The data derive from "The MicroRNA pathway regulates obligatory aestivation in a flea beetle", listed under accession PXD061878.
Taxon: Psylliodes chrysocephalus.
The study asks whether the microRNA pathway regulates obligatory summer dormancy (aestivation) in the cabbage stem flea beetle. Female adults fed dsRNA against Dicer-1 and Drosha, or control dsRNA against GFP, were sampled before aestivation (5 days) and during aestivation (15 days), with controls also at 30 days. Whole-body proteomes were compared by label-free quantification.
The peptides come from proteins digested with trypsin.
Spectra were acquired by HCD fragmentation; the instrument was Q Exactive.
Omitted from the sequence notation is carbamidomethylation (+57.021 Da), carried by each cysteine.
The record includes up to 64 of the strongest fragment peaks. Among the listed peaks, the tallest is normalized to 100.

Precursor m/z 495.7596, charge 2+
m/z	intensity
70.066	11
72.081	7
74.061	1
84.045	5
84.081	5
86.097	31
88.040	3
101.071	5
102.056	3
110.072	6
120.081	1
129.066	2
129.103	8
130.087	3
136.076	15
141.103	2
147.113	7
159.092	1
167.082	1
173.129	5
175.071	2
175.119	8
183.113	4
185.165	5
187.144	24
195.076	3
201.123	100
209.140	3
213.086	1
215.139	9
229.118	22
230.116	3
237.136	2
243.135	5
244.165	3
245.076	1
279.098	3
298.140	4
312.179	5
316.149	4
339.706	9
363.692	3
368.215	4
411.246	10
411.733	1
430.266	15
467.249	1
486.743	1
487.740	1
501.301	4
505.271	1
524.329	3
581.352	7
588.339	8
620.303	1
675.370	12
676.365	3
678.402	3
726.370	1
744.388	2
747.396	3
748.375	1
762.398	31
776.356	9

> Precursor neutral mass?
Evaluating 2 × (m/z − 1.00728) gives 989.505 Da.

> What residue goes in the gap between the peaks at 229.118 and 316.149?
The observed gap, 87.031, agrees with the residue mass of serine (S), 87.032.

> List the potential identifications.
#1 DLSSSAPSVK: very strong, 99%

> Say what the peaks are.
201.123 a2; 762.398 y8; 86.097 L/I immonium; 229.118 b2; 430.266 y4; 675.370 y7; 70.066 P immonium; 129.103 y1-18; 588.339 y6; 147.113 y1; 72.081 V immonium; 84.081 K-17 immonium; 501.301 y5; 316.149 b3; 298.140 b3-18; 130.087 y1-17; 88.040 a1; 744.388 y8-18; 175.071 int SS
Likely co-fragmented peptide: QEYDESGPGIVHR [z=3] - 175.119 y1; 312.179 y2; 411.246 y3; 524.329 y4; 581.352 y5; 678.402 y6